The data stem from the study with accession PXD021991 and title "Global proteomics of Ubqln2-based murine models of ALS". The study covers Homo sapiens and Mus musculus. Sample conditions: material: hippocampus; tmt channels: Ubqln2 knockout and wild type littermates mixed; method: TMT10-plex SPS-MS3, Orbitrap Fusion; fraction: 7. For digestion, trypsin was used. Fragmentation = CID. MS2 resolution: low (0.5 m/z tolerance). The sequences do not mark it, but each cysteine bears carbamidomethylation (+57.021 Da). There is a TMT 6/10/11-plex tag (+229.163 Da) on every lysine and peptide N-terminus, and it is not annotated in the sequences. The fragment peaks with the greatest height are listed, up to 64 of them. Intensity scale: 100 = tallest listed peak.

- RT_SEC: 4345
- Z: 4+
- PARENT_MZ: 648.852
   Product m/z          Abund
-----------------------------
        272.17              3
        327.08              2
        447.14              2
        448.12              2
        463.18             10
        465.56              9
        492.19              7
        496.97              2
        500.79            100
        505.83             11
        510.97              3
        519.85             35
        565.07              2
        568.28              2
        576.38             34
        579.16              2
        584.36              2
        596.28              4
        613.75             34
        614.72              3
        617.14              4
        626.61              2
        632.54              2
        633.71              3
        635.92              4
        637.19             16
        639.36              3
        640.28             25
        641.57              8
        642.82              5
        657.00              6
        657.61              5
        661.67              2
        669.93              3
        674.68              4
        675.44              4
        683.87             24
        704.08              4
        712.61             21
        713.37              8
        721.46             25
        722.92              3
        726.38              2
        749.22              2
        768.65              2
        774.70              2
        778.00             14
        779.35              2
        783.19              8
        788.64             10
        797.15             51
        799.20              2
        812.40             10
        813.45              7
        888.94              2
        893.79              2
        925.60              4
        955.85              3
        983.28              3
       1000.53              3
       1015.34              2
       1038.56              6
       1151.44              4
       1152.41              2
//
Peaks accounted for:
y2 +PR 272.17
y5 +PAR 596.28
y9 1000.53
y9++ 500.79
y12++ +SPE 657.61
y13++ +Q 721.46
y14++ +L 778.00
b7 925.60
b7++ 463.18
b8 +L 1038.56
b8++ 519.85
b9++ +L 576.38
b10++ +Q 640.28
b11++ +S 683.87
b13++ +PE 797.15
b15++ +PS 888.94
y13-H2O++ 712.61
y11++ or y17+++ 613.75
Candidate: PRPSSGNLLQSPEPSYGPARPR (confidence 0.99)
PTMs: only the fixed ones | Calculated monoisotopic mass: 2591.3771 Da | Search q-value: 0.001 | Residues whose order the peaks leave open: P1-N7, P12-E13, P14-S15, Y16-G17, P18-R20, P21-R22